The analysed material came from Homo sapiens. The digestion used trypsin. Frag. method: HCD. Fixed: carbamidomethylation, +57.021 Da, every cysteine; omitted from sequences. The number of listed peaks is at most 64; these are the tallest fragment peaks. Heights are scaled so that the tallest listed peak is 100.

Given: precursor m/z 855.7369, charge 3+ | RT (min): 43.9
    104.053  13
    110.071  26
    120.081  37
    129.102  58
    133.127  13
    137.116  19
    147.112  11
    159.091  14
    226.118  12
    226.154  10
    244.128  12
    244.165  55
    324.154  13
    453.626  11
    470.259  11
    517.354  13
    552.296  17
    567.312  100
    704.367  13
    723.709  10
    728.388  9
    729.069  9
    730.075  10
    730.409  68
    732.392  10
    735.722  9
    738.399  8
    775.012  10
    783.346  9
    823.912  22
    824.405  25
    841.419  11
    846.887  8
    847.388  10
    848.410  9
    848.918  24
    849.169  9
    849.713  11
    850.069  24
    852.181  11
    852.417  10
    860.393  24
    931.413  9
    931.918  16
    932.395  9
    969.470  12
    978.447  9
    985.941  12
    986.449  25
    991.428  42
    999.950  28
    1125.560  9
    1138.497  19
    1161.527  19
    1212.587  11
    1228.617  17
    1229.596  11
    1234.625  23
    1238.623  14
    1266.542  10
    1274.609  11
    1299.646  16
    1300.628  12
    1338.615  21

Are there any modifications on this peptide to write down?
None.

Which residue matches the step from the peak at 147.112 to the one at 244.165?
Subtraction gives 97.053, which matches the residue mass of proline (P) (97.053).

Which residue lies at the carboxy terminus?
Residue: lysine (K).

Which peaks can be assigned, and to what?
147.11 → y1 +K
244.17 → y2 +P
470.26 → y4 +PE
567.31 → y5 +P
704.37 → y6 +H
841.42 → y7 +H
1125.56 → y10 +GVQ
1299.65 → y12 +SS
860.39 → b7
991.43 → b8 +M
1138.50 → b9 +F
1266.54 → b10 +Q
931.41 → b16 2+
999.95 → b17 2+ +H
1161.53 → b20 2+ +PPE
129.10 → y1-H2O
226.15 → y2-H2O
824.41 → y7-NH3
850.07 → parent-NH3 3+
226.12 → SGV-H2O internal
244.13 → SGV internal
324.15 → PPE internal
104.05 → M immonium
110.07 → H immonium
120.08 → F immonium
931.92 → b16 2+ isotope

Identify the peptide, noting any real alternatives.
RLEEMSNMFQSSGVQHHPPEPK (99%)

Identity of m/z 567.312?
That peak, m/z 567.312, is y5: the last 5 residues (PPEPK), charge 1+.

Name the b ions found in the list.
b7, b8, b9, b10, b16, b17 and b20.

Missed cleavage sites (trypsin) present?
Yes: after R1 (1 in all).